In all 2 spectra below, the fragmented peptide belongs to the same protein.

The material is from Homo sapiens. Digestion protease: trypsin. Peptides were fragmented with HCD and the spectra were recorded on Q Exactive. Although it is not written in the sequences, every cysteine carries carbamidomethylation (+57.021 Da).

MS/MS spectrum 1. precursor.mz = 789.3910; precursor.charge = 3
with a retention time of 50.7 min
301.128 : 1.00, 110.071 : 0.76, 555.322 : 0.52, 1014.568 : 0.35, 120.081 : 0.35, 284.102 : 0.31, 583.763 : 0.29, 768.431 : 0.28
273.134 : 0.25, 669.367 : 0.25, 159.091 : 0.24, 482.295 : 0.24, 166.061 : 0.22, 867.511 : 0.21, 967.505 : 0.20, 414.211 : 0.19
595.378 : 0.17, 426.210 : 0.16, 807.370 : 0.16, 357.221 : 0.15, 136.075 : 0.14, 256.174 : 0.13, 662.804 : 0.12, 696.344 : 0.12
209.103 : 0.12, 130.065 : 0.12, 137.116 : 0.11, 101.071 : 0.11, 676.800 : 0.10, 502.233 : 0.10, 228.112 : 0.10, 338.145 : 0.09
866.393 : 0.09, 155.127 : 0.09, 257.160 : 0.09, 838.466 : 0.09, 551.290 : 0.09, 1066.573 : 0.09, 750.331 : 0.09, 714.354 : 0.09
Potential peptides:
1. YHINSVHAEDWFVVNPTTTK[+8.0142] [0.99]
Fragment ions:
110.071	immonium H
120.081	immonium F
136.075	immonium Y
137.116	y1-H2O
155.127	y1
159.091	immonium W
209.103	internal-HA
256.174	y2
273.134	a2
301.128	b2
338.145	internal-HAE
357.221	y3
414.211	b3
426.210	b7++
555.322	y5
583.763	b10++
669.367	y6
676.800	b11++
696.344	b6-H2O
714.354	b6
750.331	b12++
768.431	y7
1014.568	y9

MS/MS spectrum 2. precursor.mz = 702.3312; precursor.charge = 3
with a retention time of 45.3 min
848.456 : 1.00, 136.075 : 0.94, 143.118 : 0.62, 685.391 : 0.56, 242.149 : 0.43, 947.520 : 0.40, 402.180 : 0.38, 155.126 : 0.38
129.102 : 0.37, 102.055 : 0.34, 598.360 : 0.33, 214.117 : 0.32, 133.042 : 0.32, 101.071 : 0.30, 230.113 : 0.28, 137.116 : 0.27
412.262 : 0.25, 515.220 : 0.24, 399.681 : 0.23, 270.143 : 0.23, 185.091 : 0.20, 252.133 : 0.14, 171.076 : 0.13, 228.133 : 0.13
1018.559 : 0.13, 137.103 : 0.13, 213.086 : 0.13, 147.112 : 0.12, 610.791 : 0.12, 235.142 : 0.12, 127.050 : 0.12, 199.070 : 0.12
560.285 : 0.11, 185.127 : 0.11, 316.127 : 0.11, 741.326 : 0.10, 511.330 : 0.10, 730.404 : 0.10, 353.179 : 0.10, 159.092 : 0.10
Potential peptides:
1. IQCPNQGCEAVYSSVSGLK[+8.0142] [0.99]
Fragment ions:
101.071	immonium Q
102.055	immonium E
133.042	immonium C(cam)
136.075	immonium Y
137.116	y1-H2O
155.126	y1
242.149	b2
402.180	b3
412.262	y4
511.330	y5
598.360	y6
685.391	y7
741.326	b6
848.456	y8
947.520	y9
1018.559	y10

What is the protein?
Zinc finger protein 512 (ZNF512, Q96ME7).

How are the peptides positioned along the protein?
IQCPNQGCEAVYSSVSGLK (406-424), YHINSVHAEDWFVVNPTTTK (457-476).

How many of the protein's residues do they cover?
Residues covered: 39; residues in the protein: 567; coverage: 7%.